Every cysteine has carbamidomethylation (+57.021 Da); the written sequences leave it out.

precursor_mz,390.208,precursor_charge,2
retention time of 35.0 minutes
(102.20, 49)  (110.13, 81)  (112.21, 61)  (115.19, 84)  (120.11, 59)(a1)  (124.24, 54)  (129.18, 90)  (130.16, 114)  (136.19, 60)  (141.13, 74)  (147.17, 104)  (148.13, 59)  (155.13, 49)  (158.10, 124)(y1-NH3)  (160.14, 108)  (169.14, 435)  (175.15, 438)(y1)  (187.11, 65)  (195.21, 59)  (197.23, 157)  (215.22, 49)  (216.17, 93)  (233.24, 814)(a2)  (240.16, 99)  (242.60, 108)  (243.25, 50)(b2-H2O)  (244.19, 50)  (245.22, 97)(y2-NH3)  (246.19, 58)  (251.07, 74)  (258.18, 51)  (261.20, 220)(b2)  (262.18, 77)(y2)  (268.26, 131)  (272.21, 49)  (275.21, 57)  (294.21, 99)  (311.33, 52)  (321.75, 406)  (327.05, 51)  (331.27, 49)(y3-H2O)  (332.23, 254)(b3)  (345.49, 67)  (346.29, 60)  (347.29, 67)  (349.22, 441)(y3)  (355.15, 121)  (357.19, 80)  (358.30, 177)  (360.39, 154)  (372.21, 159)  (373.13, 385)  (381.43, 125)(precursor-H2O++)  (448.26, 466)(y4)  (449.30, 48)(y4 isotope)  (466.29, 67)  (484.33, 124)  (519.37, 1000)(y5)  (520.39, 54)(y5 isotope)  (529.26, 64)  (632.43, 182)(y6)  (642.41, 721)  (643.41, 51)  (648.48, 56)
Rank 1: M[Oxidation]LAVSSR
How sure: near certain
Mods: oxidation on M1
Elemental formula: C31H58N10O11S
Calculated mass: 778.4007 Da
Intensity explained: 45%
Bond coverage: 6 of 6
Neutral mass: 778.401 Da
Residues the ladder does not order: none

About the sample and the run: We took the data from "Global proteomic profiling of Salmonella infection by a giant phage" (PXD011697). Sample source (organism): Salmonella phage SPN3US. Experimental condition: material: cells; medium: M9CA medium with glucose. Protease for the digest: trypsin. The mass spectrometer used for acquisition was Orbitrap Fusion Lumos. The fragment scans are low resolution (about ±0.5 m/z).